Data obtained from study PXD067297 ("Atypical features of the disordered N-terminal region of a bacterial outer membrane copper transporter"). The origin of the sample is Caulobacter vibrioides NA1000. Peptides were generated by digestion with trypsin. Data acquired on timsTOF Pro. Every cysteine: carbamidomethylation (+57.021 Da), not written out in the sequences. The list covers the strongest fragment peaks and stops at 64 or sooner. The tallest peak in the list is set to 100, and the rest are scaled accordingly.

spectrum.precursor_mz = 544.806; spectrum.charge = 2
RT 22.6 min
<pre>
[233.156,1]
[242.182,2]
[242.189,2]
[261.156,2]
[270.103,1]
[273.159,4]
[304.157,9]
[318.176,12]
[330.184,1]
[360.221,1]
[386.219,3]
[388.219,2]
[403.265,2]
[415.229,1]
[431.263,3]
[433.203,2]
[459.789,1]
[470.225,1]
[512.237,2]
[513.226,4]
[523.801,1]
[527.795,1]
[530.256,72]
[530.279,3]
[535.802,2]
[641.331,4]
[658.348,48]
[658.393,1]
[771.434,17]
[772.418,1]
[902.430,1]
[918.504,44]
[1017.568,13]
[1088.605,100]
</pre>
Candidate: AVFLKPEER
Reliability: near certain, 99%
PTMs: none; Molecular formula: C50H81N13O14; Matched intensity: 92%; Bond coverage: 7 of 8; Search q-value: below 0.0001; Protein match: Gluconate kinase (CCNA_00968, A0A0H3C6T3); Protein positions: 412-420; Observed mass: 1087.597 Da; Order not fixed by the main ion series: E8-R9
Ion assignments:
- 1088.605: precursor
- 530.256: y4
- 658.348: y5
- 918.504: y7
- 771.434: y6
- 1017.568: y8
- 318.176: b3
- 304.157: y2
- 513.226: y4-17
- 641.331: y5-17
- 431.263: b4
- 386.219: y6^2
- 512.237: y4-18
- 535.802: precursor-18^2
- 261.156: int. FL
- 433.203: y3